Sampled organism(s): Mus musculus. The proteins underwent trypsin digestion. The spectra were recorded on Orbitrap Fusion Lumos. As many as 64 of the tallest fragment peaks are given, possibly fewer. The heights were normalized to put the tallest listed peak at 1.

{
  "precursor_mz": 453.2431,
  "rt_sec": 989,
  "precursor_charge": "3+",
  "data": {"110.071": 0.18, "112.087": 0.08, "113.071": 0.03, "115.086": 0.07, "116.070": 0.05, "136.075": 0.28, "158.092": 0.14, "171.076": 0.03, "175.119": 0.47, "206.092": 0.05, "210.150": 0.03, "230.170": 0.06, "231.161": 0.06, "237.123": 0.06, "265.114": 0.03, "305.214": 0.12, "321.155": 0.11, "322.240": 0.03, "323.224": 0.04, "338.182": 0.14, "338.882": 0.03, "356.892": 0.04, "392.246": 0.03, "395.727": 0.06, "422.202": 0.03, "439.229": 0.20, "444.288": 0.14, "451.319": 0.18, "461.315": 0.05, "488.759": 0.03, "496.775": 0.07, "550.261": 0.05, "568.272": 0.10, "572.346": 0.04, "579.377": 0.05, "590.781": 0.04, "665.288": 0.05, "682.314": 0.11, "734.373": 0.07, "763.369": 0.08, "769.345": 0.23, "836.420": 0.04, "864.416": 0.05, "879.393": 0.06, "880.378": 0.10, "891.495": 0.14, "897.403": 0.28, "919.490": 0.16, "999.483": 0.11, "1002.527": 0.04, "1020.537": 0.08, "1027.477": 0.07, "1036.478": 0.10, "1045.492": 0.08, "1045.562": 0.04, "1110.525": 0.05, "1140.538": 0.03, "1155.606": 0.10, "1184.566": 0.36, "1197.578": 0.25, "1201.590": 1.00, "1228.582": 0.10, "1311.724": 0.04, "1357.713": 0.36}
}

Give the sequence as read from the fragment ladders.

Precursor at m/z 453.2431 and 3+, hence neutral mass 1356.707 Da.

y ions in order from the C-terminus, measured from water plus a proton (19.018):
y1 175.119: +156.101 = R
y2 338.182: +163.063 = Y
y3 439.229: +101.047 = T
y4 568.272: +129.043 = E
y5 682.314: +114.042 = N
y6 769.345: +87.031 = S
y7 897.403: +128.058 = Q
How far from the last y ion to MH+? 460.31 = R with the terminal +304.21

b ions: N-terminus first, starting mass one proton (1.007):
b1 461.315: +460.308 = R with the terminal +304.21
b(n) 919.490: +458.175 = an open gap
b(n) 1020.537: +101.047 = T
Step from the last b ion to MH+ less water: 319.17 = perhaps R + Y (order unknown)

The peptide [TMTpro]-RQSNETYR is the match, with a theoretical mass of 1356.707 Da.

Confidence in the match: near certain, 99%
Annotated peaks:
112.087: imm(R-NH3)
136.075: imm(Y)
158.092: y1-NH3
175.119: y1
231.161: b1(2+)
305.214: cleaved tag
321.155: y2-NH3
338.182: y2
395.727: b4(2+)
422.202: y3-NH3
439.229: y3
461.315: b1
550.261: y4-H2O
568.272: y4
572.346: b2-NH3
665.288: y5-NH3
682.314: y5
769.345: y6
879.393: y7-H2O
880.378: y7-NH3
891.495: a5
897.403: y7
919.490: b5
1002.527: b6-H2O
1020.537: b6
1357.713: precursor